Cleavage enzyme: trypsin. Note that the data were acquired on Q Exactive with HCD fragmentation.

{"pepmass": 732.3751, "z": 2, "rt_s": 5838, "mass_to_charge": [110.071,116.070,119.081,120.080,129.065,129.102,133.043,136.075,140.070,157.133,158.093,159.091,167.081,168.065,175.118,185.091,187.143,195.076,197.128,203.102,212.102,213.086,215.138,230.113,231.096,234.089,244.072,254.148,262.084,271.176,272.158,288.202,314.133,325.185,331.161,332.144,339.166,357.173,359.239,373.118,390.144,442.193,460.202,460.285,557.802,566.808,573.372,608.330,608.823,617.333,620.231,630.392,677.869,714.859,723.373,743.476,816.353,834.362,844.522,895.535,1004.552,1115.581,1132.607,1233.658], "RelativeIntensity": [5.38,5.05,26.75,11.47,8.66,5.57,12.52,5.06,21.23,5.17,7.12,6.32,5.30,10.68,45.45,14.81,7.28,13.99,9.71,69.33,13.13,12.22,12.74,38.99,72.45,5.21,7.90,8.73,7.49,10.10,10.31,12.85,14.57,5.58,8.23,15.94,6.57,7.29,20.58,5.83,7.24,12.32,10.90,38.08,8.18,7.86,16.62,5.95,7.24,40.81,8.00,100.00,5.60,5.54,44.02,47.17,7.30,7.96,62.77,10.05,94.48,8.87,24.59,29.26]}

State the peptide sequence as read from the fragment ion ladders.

The precursor's neutral mass is 1462.736 Da, given m/z 732.3751 and charge 2+.

y series, C-terminal end first, starting from the mass of water plus a proton (19.018):
y1 175.118: +156.100 = R
y2 288.202: +113.084 = L/I
y3 359.239: +71.037 = A
y4 460.285: +101.046 = T
y5 573.372: +113.087 = L/I
y6 630.392: +57.020 = G
y7 743.476: +113.084 = L/I
y8 844.522: +101.046 = T
y9 1004.552: +160.030 = C(+57.02)
y10 1132.607: +128.055 = Q
y11 1233.658: +101.051 = T
Remaining mass between the last y ion and MH+: 230.08 = maybe E + T; order not shown

The b series is read from the N-terminus and starts from a proton (1.007):
b2 231.096: +230.089 = maybe E + T; order not shown
b3 332.144: +101.048 = T
b4 460.202: +128.058 = Q
b5 620.231: +160.029 = C(+57.02)
b7 834.362: +214.131 = maybe L/I + T; order not shown

Putting the steps together: <230.089>TQC(cam)TLGLTALR. This is not a full sequence. L = Leu or Ile.

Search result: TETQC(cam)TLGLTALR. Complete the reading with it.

TE accounts for the 230.089 gap (calc. 230.090).
Whole peptide: calculated 1462.745 Da, measured 1462.736.

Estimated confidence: 0.99
Matched peaks: 133.04 -> immonium C(cam) | 158.09 -> y1-NH3 | 175.12 -> y1 | 187.14 -> TL-CO internal | 197.13 -> TL-H2O internal | 203.10 -> a2 | 212.10 -> TQ-H2O internal | 213.09 -> b2-H2O | 215.14 -> TL internal | 230.11 -> TQ internal | 231.10 -> b2 | 234.09 -> C(cam)T-CO internal | 244.07 -> C(cam)T-H2O internal | 254.15 -> TLG-H2O internal | 262.08 -> C(cam)T internal | 271.18 -> y2-NH3 | 272.16 -> TLG internal | 288.20 -> y2 | 314.13 -> b3-H2O | 332.14 -> b3 | 359.24 -> y3 | 390.14 -> TQC(cam) internal | 442.19 -> b4-H2O | 460.20 -> b4 | 460.29 -> y4 | 557.80 -> y10-H2O++ | 566.81 -> y10++ | 573.37 -> y5 | 608.33 -> y11-H2O++ | 608.82 -> y11-NH3++ | 617.33 -> y11++ | 620.23 -> b5 | 630.39 -> y6 | 723.37 -> p-H2O++ | 743.48 -> y7 | 816.35 -> b7-H2O | 834.36 -> b7 | 844.52 -> y8 | 1004.55 -> y9 | 1115.58 -> y10-NH3 | 1132.61 -> y10 | 1233.66 -> y11